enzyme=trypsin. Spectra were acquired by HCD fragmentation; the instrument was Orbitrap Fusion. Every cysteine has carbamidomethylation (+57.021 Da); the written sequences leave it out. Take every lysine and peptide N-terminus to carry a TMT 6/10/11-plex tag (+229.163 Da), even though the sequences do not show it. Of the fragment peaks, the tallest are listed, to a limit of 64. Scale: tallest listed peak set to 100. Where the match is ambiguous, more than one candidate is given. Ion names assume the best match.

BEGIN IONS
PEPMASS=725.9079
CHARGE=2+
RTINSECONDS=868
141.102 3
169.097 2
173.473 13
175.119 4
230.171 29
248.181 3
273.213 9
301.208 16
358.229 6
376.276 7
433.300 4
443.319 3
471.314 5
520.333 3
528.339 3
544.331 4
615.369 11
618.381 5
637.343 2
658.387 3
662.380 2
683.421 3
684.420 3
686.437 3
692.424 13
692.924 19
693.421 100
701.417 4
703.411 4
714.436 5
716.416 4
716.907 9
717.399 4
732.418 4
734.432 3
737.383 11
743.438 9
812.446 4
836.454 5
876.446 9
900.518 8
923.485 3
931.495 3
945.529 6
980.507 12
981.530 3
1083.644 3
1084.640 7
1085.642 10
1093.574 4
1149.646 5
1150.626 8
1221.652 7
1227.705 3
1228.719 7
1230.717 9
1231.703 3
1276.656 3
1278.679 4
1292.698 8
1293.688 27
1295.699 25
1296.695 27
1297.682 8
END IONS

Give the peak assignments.
y1 +K 376.28
y2 +G 433.30
y3 +S 520.33
y5 +GC 737.38
y6 +V 836.45
y7 +S 923.49
y8 +G 980.51
y10 +GL 1150.63
b1 +A 301.21
b2 +G 358.23
b3 +L 471.31
b4 +G 528.34
b5 +S 615.37
b6 +V 714.44
b8 +GC 931.50
a1 273.21
a3 443.32
prec-H2O++ 716.91
prec-NH3++ 717.40
whole tag 230.17

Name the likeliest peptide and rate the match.
1) AGLGSVGCSGK 0.99